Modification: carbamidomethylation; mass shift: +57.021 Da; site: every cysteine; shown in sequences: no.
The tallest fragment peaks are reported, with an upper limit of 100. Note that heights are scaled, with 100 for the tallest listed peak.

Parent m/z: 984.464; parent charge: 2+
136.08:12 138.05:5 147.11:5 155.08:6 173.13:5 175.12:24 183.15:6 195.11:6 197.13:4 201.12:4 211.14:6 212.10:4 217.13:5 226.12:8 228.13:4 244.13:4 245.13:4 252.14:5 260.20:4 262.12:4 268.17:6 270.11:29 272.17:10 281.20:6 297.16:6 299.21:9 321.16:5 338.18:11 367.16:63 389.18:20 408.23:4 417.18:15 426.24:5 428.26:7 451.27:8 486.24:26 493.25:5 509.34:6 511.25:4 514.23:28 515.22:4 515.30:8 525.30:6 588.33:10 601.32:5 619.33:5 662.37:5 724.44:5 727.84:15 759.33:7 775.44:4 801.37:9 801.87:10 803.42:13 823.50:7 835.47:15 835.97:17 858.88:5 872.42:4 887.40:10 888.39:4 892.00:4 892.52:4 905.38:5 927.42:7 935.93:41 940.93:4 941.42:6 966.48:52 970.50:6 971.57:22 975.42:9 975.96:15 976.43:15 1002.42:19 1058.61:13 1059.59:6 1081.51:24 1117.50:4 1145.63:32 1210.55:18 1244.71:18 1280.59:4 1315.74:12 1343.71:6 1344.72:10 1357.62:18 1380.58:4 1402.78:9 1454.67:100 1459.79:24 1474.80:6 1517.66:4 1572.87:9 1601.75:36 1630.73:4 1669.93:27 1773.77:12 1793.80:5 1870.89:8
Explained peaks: 136.08 = Imm-Y | 155.08 = PG internal | 175.12 = y(1) | 195.11 = b(2) | 217.13 = FP-CO internal | 245.13 = FP internal | 252.14 = b(3) | 270.11 = PGD internal | 321.16 = y(2)-NH3 | 338.18 = y(2) | 367.16 = b(4) | 417.18 = PGDF internal | 451.27 = y(3) | 486.24 = a(5) | 514.23 = b(5) | 588.33 = y(4) | 727.84 = y(11)(2+) | 759.33 = b(13)(2+) | 801.37 = y(12)(2+) | 801.87 = y(12)(2+) iso1 | 803.42 = y(6) | 858.88 = y(13)(2+) | 887.40 = b(8) | 888.39 = b(15)-H2O(2+) | 927.42 = y(15)-NH3(2+) | 935.93 = y(15)(2+) | 966.48 = y(7) | 1002.42 = b(9) | 1081.51 = y(8) | 1210.55 = y(9) | 1357.62 = y(10) | 1380.58 = b(12) | 1454.67 = y(11) | 1517.66 = b(13) | 1601.75 = y(12) | 1630.73 = b(14) | 1773.77 = y(14) | 1793.80 = b(15)
ID: PPGDFPFEDYSQHIYR
Probability correct: 0.90
Alternatives: n/a
Modified residues: none | Theoretical neutral mass: 1966.8850 Da | Bond coverage: 14 of 15 | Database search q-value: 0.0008 | Protein: Formin-binding protein 1-like (FNBP1L, Q5T0N5) | Location: 277-292 | Protein's organism: Homo sapiens | Specificity: one end was not made by the enzyme | Stretches of unproven order: S11-Q12

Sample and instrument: The analysed material came from Homo sapiens. Conditions of this sample: material: cells; extract: anti-Flag immunoprecipitation. Protein digestion was performed with trypsin. Acquisition details: instrument Q Exactive HF, fragmentation HCD.